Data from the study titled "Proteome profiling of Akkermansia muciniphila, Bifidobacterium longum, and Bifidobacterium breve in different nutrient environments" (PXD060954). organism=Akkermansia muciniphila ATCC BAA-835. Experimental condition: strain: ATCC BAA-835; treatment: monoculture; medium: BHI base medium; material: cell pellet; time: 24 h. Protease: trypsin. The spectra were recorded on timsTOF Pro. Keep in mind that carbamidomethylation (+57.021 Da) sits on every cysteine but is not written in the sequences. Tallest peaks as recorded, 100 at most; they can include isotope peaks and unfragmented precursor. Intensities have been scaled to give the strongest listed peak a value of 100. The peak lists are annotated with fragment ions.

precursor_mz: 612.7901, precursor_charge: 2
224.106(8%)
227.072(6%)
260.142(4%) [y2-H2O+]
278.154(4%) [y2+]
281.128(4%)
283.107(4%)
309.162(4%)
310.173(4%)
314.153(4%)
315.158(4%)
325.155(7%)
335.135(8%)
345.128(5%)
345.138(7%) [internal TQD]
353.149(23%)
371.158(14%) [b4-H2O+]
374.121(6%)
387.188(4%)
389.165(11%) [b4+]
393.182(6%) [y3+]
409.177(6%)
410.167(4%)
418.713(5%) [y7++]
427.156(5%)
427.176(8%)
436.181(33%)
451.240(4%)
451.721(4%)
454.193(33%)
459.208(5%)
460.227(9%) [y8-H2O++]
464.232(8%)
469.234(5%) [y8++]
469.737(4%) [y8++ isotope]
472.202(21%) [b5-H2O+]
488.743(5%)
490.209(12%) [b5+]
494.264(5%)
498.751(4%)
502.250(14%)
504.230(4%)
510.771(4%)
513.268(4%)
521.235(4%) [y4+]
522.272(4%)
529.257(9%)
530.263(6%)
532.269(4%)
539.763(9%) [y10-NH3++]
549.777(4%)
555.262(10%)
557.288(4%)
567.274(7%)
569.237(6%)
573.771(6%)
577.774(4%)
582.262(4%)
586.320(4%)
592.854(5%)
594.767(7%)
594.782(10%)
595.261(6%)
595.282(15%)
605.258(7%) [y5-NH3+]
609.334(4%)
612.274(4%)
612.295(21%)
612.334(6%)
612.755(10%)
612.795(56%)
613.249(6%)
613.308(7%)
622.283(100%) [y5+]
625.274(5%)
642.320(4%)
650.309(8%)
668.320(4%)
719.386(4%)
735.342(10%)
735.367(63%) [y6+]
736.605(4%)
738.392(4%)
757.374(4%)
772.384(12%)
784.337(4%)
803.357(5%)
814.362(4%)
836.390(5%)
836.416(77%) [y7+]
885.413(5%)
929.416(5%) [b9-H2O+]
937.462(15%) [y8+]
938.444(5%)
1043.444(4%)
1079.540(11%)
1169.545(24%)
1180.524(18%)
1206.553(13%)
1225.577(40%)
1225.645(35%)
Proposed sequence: EGTTTITQDMK [0.99]
Molecular formula: C49H85N13O21S
Theoretical neutral mass: 1223.5704 Da
Mass error: -3.9 ppm
Share of listed intensity explained: 35%
Bonds covered: 7 of 10
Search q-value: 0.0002
Protein match: Outer membrane autotransporter barrel domain protein (Amuc_0687, B2UPY9)
Taxon: Akkermansia muciniphila
Observed mass: 1223.566 Da